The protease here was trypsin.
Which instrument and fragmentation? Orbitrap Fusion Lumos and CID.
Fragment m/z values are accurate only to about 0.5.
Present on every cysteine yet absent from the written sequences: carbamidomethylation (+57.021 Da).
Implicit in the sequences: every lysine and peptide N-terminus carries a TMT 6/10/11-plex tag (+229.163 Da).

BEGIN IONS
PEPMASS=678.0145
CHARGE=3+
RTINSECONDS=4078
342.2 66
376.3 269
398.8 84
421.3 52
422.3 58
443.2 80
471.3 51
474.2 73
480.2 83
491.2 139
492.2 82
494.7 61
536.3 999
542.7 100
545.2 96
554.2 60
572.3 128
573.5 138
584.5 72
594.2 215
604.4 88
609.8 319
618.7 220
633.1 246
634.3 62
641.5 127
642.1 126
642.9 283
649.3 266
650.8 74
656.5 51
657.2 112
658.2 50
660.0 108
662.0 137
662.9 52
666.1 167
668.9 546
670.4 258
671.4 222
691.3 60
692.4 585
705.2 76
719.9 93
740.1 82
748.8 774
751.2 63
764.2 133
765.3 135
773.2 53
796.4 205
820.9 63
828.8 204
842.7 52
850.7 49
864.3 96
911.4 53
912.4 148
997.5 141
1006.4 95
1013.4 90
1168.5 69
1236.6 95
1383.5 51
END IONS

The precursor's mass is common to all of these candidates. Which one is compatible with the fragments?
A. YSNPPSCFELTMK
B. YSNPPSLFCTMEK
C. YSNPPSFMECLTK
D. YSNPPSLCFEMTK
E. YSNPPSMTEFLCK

E, namely YSNPPSMTEFLCK. b and y ions with a match: 8 for A, 6 for B, 6 for C, 7 for D and 13 for E.

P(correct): 99%
Ion assignments: y2+ 536.3, b11++ 748.8, b10++ 692.4, b9-H2O++ 609.8, y1+ 376.3, y3+ 649.3, b9++ 618.7, b3+ 594.2, y4+ 796.4, b12++ 828.8, b8-H2O++ 545.2, b7+ 1006.4, b9+ 1236.6, y10++ 719.9, y4++ 398.8, b2+ 480.2, b11-H2O++ 740.1, b7-H2O++ 494.7, b4+ 691.3, b8++ 554.2, b10+ 1383.5